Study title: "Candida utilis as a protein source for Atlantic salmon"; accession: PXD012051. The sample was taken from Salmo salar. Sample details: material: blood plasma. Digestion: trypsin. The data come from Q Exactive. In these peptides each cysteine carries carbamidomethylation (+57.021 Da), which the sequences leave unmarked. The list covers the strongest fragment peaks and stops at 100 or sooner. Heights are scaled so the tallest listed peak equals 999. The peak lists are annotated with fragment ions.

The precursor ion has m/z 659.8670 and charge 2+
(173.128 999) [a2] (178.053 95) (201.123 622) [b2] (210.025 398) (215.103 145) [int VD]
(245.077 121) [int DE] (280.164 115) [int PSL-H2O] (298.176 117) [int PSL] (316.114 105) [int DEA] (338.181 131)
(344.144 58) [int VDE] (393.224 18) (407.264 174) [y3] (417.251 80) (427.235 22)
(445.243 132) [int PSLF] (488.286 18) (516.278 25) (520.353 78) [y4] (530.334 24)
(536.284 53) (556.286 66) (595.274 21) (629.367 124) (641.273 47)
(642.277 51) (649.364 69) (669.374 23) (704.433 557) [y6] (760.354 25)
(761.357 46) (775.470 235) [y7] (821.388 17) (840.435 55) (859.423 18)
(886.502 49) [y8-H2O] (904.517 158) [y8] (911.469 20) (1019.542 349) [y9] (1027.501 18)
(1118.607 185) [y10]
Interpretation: SLVDEAPSLFLK - very strong, 99%
PTMs: none
Theoretical neutral mass: 1317.7180 Da
Share of listed intensity explained: 74%
Cleavages seen: 7 of 11
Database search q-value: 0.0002
From protein: Venom factor isoform X1 (LOC106592053, A0ABM3DZ83)
Residues: 1302-1313
Organism: Salmo salar
Precursor neutral mass: 1317.719 Da
Specificity: one end was not made by the enzyme